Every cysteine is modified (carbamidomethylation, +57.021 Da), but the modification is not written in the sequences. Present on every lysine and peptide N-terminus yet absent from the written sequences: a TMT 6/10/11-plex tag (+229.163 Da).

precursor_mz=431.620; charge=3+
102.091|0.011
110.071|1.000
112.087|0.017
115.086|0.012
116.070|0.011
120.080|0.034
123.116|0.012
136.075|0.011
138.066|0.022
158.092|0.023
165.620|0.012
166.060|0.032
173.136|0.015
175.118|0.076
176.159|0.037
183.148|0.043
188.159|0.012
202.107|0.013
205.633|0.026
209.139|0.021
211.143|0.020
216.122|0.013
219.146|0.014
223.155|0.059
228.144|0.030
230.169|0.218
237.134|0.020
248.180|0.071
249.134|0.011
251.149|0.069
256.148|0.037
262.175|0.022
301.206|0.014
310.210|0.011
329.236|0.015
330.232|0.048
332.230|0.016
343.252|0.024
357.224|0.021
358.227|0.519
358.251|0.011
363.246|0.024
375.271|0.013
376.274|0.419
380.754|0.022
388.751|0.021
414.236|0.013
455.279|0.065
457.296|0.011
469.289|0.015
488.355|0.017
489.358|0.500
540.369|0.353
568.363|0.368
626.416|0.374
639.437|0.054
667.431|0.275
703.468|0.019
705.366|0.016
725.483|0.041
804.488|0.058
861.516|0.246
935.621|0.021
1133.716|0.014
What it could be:
1) QPIVHLK (prob. 99%)
Mods: only the fixed ones | Formula: C55[13C]8H107N13[15N]2O13 | Theoretical neutral mass: 1291.8382 Da | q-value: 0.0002 | From protein: Large ribosomal subunit protein mL37 (NEMVEDRAFT_v1g243827, A7S9U0) | Location: 209-215 | Protein's organism: Nematostella vectensis | Measured neutral mass: 1291.838 Da | Order taken from the database: none
Identified fragments:
110.071,imm H
183.148,internal-PI-CO
209.139,internal-VH-CO
211.143,internal-PI
223.155,internal-HL-CO
230.169,cleaved tag
237.134,internal-VH
251.149,internal-HL
310.210,internal-PIV
330.232,a(1)
358.227,b(1)
363.246,y(4)++
376.274,y(1)
455.279,b(2)
489.358,y(2)
540.369,a(3)
568.363,b(3)
626.416,y(3)
639.437,a(4)
667.431,b(4)
725.483,y(4)
804.488,b(5)
935.621,y(6)

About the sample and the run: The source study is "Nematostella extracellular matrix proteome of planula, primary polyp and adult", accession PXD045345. Sample species: Nematostella vectensis. Experimental condition: material: decellularized mesoglea (extracellular matrix). Digestion: trypsin. Data acquired on Q Exactive.